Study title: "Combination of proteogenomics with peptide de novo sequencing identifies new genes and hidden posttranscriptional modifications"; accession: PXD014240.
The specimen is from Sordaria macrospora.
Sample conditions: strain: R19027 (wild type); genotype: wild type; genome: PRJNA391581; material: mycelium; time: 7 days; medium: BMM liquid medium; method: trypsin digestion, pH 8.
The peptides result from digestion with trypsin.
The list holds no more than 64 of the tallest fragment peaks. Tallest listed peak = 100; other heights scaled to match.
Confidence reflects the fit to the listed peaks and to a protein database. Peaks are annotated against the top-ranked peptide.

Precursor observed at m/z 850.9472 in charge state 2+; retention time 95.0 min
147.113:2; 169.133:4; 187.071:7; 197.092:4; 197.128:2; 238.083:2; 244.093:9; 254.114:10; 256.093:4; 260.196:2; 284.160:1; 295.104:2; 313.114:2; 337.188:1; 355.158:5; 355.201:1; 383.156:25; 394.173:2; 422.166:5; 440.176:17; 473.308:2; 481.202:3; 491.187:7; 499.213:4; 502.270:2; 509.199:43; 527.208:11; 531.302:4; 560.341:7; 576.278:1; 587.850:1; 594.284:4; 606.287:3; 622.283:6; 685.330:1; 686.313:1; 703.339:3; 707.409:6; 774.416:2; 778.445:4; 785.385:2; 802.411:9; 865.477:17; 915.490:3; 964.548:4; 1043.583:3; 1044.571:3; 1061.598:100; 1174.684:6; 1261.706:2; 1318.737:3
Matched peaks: 147.11 = y1, 260.20 = y2, 473.31 = y4, 560.34 = y5, 707.41 = y6, 778.45 = y7, 865.48 = y8, 964.55 = y9, 1061.60 = y10, 531.30 = y10(2+), 1174.68 = y11, 587.85 = y11(2+), 1261.71 = y12, 1318.74 = y13, 197.09 = b2, 254.11 = b3, 383.16 = b4, 440.18 = b5, 527.21 = b6, 1043.58 = y10-H2O, 1044.57 = y10-NH3, 422.17 = b5-H2O, 509.20 = b6-H2O, 622.28 = b7-H2O, 355.16 = a4, 499.21 = a6, 169.13 = internal PV-CO, 187.07 = internal GE, 197.13 = internal PV, 244.09 = internal GEG, 284.16 = internal PVS
Possible sequences:
  VN[-17.0265]GEGSLPVSAFSNVLK, 0.75
Measured neutral mass: 1699.880 Da